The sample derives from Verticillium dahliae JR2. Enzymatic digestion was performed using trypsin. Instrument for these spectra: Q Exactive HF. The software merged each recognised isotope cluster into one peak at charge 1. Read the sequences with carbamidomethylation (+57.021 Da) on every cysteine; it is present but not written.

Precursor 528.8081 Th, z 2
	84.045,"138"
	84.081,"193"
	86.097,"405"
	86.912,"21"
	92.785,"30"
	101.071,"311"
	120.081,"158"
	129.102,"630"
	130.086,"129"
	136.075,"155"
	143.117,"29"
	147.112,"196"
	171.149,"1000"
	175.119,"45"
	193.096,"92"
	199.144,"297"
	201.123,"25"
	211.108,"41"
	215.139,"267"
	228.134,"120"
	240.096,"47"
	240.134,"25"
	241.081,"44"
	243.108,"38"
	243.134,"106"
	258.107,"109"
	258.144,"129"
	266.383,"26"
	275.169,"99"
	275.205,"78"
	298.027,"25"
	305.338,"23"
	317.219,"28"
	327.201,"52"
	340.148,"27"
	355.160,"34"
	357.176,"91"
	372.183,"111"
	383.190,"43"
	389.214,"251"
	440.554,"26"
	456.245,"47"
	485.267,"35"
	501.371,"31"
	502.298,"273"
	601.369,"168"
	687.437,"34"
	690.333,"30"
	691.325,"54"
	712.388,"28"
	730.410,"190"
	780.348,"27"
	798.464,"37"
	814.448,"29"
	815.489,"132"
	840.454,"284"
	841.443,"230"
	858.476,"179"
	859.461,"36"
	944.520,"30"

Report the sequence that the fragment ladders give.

The precursor ion (m/z 528.8081, charge 2+) has a neutral mass of 1055.602 Da.

Series: y; read from: C-terminus; start: water plus a proton (19.018):
y1 147.112: +128.094 = K
y2 275.169: +128.057 = Q
y3 389.214: +114.045 = N
y4 502.298: +113.084 = L/I
y5 601.369: +99.071 = V
y6 730.410: +129.041 = E
y7 858.476: +128.066 = Q
From: last y ion; to: whole peptide (MH+); difference: 198.13 = a gap consistent with V + V

Series: b; read from: N-terminus; start: a proton (1.007):
b2 199.144: +198.137 = a gap consistent with V + V
b3 327.201: +128.057 = Q
b4 456.245: +129.044 = E

Reading, N- to C-terminus: {198.137}QEVLNQK (unresolved stretches are given as masses). Each L may be isoleucine.

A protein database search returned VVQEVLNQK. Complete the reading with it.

VV accounts for the 198.137 gap (calc. 198.137).
Whole peptide: calculated 1055.598 Da, measured 1055.602.

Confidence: 0.99
Labelled peaks: y_1 = 147.112; y_2 = 275.169; y_3 = 389.214; y_4 = 502.298; y_5 = 601.369; y_6 = 730.410; y_7 = 858.476; b_2 = 199.144; b_3 = 327.201; b_4 = 456.245; y_1-H2O = 129.102; y_1-NH3 = 130.086; y_2-NH3 = 258.144; y_3-NH3 = 372.183; y_4-NH3 = 485.267; y_7-H2O = 840.454; y_7-NH3 = 841.443; a_2 = 171.149; internal VQ = 228.134; internal QE-H2O = 240.096; internal NQ = 243.108; internal QE = 258.107; internal VQE = 357.176; Imm-E-H2O = 84.045; Imm-K-NH3 = 84.081; Imm-L/I = 86.097; Imm-Q = 101.071